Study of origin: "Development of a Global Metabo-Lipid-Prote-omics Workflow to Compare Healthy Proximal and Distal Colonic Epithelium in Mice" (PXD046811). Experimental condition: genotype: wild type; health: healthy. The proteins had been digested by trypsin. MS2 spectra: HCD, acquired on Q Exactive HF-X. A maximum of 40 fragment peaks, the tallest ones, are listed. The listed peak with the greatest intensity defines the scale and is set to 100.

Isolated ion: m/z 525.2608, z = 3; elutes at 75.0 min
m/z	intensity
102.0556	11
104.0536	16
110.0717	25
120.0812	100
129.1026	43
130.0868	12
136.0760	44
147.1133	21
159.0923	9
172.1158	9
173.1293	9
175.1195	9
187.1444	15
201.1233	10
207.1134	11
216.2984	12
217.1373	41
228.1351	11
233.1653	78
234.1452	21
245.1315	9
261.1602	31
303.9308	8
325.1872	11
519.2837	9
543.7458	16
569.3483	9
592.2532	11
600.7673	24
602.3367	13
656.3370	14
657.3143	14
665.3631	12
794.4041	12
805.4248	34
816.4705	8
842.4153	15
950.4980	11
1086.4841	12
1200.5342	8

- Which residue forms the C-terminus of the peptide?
  K, lysine.

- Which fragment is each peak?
  - 102.0556: immonium E
- 110.0717: immonium H
- 120.0812: immonium F
- 129.1026: y(1)-H2O
- 130.0868: y(1)-NH3
- 147.1133: y(1)
- 159.0923: immonium W
- 228.1351: internal-IN
- 233.1653: a(2)
- 234.1452: y(2)
- 261.1602: b(2)
- 519.2837: y(5)
- 543.7458: y(9)++
- 592.2532: y(10)-NH3++
- 600.7673: y(10)++
- 656.3370: y(6)
- 657.3143: y(11)++
- 842.4153: y(7)
- 1086.4841: y(9)
- 1200.5342: y(10)

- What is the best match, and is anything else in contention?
  LFINN[Deamidated]EWHDAVSK, fairly confident

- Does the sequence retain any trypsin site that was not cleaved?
  It has none.

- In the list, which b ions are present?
  b2.

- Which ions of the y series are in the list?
  y1, y2, y5, y6, y7, y9, y10 and y11.